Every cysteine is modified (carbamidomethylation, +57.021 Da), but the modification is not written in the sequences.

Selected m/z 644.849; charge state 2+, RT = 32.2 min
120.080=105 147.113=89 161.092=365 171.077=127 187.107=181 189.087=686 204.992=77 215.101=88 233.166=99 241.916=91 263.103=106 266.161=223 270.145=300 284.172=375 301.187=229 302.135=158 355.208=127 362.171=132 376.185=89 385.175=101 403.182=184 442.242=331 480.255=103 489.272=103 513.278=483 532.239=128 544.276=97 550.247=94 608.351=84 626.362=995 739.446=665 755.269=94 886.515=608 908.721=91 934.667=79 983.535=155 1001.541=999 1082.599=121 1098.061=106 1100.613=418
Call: TSVDFILASAHK [high]
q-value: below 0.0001; Protein match: cysteine desulfurase (Fjoh_2511, A5FGX3); Location: 206-217; Species: Flavobacterium johnsoniae; Observed mass: 1287.683 Da; Stretches of unproven order: T1-S2
Explained peaks:
120.080=105[Imm-F] 147.113=89[y1] 161.092=365[a2] 171.077=127[b2-H2O] 187.107=181[SV internal] 189.087=686[b2] 204.992=77[none] 215.101=88[VD internal] 233.166=99[none] 241.916=91[none] 263.103=106[DF internal] 266.161=223[y2-H2O] 270.145=300[b3-H2O] 284.172=375[y2] 301.187=229[none] 302.135=158[SVD internal] 355.208=127[y3] 362.171=132[VDF internal] 376.185=89[DFI internal] 385.175=101[b4-H2O] 403.182=184[b4] 442.242=331[y4] 480.255=103[none] 489.272=103[DFIL internal] 513.278=483[y5] 532.239=128[b5-H2O] 544.276=97[none] 550.247=94[b5] 608.351=84[y6-H2O] 626.362=995[y6] 739.446=665[y7] 755.269=94[none] 886.515=608[y8] 908.721=91[none] 934.667=79[none] 983.535=155[y9-H2O] 1001.541=999[y9] 1082.599=121[y10-H2O] 1098.061=106[none] 1100.613=418[y10]

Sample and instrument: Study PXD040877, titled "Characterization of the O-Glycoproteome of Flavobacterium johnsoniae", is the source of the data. The sample was taken from Flavobacterium johnsoniae UW101. Sample conditions: strain: UW101; extract: SDS-PAGE gel bands, trypsin digest. Digestion of the proteins employed trypsin. Spectrometer: Orbitrap Fusion Lumos.